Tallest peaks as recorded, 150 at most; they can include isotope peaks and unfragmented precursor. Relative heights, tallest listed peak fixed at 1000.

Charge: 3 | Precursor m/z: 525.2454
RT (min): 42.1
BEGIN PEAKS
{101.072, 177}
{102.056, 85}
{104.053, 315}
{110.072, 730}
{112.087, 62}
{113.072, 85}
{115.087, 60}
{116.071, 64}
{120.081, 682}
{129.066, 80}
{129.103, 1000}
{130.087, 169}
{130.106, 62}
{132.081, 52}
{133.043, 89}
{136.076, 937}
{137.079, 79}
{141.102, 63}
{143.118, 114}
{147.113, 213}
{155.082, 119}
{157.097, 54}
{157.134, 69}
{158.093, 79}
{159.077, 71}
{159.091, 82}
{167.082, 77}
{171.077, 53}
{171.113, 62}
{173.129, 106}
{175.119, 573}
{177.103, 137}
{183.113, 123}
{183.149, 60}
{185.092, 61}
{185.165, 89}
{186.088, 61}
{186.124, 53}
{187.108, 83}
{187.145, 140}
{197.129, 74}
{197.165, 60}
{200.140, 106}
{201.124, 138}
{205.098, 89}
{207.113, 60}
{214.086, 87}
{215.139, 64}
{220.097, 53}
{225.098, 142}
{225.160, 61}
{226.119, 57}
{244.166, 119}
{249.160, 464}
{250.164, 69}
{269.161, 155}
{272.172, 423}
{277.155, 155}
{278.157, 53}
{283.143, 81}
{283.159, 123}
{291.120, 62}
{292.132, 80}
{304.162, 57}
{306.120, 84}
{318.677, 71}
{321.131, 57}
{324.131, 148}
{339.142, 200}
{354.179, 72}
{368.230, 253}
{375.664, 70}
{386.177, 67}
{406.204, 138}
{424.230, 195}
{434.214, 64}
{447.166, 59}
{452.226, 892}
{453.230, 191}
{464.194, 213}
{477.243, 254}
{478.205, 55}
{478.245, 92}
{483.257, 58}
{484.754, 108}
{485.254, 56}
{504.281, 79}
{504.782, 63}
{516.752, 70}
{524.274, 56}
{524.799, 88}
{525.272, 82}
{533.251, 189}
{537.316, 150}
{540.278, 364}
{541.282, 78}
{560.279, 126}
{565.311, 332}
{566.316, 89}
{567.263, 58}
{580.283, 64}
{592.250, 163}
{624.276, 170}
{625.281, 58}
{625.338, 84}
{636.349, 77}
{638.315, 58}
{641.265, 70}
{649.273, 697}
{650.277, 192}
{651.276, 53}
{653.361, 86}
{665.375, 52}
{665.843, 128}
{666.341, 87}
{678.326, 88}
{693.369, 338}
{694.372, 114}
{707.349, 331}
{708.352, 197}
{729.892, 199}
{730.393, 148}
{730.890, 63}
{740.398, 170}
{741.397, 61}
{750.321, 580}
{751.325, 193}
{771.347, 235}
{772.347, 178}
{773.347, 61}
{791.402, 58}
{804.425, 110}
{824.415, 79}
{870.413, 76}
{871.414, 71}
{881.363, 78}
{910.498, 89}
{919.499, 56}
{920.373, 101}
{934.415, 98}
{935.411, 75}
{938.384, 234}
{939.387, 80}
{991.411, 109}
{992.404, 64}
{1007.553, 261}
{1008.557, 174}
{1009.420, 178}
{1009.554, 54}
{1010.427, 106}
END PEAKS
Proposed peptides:
1. HSNLIAGMTGQC[Carbamidomethyl]ER (99%)
Elemental formula: C62H104N22O22S2
Calculated monoisotopic mass: 1572.7137 Da
Intensity explained: 38%
Source protein: Long-chain-fatty-acid--CoA ligase 4 (ACSL4, O60488)
Location: 292-305
Measured neutral mass: 1572.714 Da
Fragment ions: y1 +R = 175.119 | y2 +E = 304.162 | y3 +C[Carbamidomethyl] = 464.194 | y4 +Q = 592.250 | y5 +G = 649.273 | y6 +T = 750.321 | y6²⁺ = 375.664 | y7 +M = 881.363 | y8 +G = 938.384 | y9 +A = 1009.420 | b2 +HS = 225.098 | b3 +N = 339.142 | b4 +L = 452.226 | b5 +I = 565.311 | b5²⁺ = 283.159 | b6 +A = 636.349 | b6²⁺ = 318.677 | b7 +G = 693.369 | b8 +M = 824.415 | y1-NH3 = 158.093 | y3-NH3 = 447.166 | y8-H2O = 920.373 | y9-H2O = 991.411 | b3-H2O = 321.131 | b4-H2O = 434.214 | a4 = 424.230 | a5 = 537.316 | a7 = 665.375 | imm. Q = 101.072 | imm. E = 102.056 | imm. M = 104.053 | imm. H = 110.072 | imm. R-NH3 = 112.087 | imm. C(cam) = 133.043 | b4+i = 453.230 | b5+i = 566.316 | y5+i = 650.277 | y5+2i = 651.276 | b7+i = 694.372 | y6+i = 751.325 | y8+i = 939.387 | y9+i = 1010.427

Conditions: The origin of the sample is Homo sapiens. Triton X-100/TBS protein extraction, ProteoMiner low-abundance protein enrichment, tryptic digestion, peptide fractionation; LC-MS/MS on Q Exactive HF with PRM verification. The sample: material: bladder tissue; method: LC-MS/MS, Q Exactive HF. For these spectra the fragmentation method was HCD.